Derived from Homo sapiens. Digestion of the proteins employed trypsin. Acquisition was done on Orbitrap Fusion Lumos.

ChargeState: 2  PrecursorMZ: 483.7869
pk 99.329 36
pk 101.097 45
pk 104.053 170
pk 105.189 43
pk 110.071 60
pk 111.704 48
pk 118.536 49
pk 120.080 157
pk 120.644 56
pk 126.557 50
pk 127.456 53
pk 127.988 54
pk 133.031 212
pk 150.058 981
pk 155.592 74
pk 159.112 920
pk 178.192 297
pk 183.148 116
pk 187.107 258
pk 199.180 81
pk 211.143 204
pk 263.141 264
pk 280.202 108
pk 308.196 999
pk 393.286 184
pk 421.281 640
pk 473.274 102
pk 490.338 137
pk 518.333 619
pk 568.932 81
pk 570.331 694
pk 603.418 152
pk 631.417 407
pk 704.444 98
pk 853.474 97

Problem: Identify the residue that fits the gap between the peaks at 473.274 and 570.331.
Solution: The gap is 97.057, which matches proline (P), residue mass 97.053.

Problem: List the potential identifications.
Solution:
- SVPLPPLIM - confident

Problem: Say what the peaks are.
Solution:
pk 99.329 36 [n/a]
pk 101.097 45 [n/a]
pk 104.053 170 [imm M]
pk 105.189 43 [n/a]
pk 110.071 60 [n/a]
pk 111.704 48 [n/a]
pk 118.536 49 [n/a]
pk 120.080 157 [n/a]
pk 120.644 56 [n/a]
pk 126.557 50 [n/a]
pk 127.456 53 [n/a]
pk 127.988 54 [n/a]
pk 133.031 212 [n/a]
pk 150.058 981 [y1]
pk 155.592 74 [n/a]
pk 159.112 920 [a2]
pk 178.192 297 [n/a]
pk 183.148 116 [internal PL-CO]
pk 187.107 258 [b2]
pk 199.180 81 [n/a]
pk 211.143 204 [internal PL]
pk 263.141 264 [y2]
pk 280.202 108 [n/a]
pk 308.196 999 [internal PLP]
pk 393.286 184 [n/a]
pk 421.281 640 [internal LPPL]
pk 473.274 102 [y4]
pk 490.338 137 [n/a]
pk 518.333 619 [internal PLPPL]
pk 568.932 81 [n/a]
pk 570.331 694 [y5]
pk 603.418 152 [n/a]
pk 631.417 407 [internal PLPPLI]
pk 704.444 98 [n/a]
pk 853.474 97 [n/a]

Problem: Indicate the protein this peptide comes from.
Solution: Microfibrillar-associated protein 3-like (MFAP3L, O75121), residues 240 to 248.

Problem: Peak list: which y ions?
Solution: y1, y2, y4 and y5.

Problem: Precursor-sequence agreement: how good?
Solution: The mass error is -2.8 ppm, as the calculated m/z is 483.7883.